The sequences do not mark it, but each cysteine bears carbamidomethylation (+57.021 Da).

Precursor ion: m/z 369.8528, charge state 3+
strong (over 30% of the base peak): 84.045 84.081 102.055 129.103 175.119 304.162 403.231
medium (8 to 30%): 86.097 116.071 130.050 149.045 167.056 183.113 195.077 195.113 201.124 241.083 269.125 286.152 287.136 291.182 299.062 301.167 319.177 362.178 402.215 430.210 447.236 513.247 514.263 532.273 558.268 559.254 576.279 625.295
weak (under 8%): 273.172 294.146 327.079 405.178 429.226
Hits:
- [Acetyl]-VDFTAEVER (0.90)
Elemental formula: C48H74N12O18 | Calculated monoisotopic mass: 1106.5244 Da | Precursor error: +11.0 ppm | Intensity explained: 52% | Bond coverage: 4 of 8 | Measured neutral mass: 1106.537 Da
Ion assignments: 84.05: immonium E-H2O; 102.06: immonium E; 175.12: y1; 286.15: y2-H2O; 287.14: y2-NH3; 304.16: y2; 403.23: y3; 514.26: y4-H2O; 532.27: y4

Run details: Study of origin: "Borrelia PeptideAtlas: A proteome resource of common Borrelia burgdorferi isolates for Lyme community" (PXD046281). This one is from Borreliella burgdorferi. Experimental condition: run type: fraction series; strain: B31-5A4; extract: total proteome, high pH reversed-phase fractionation; fraction: fraction 6.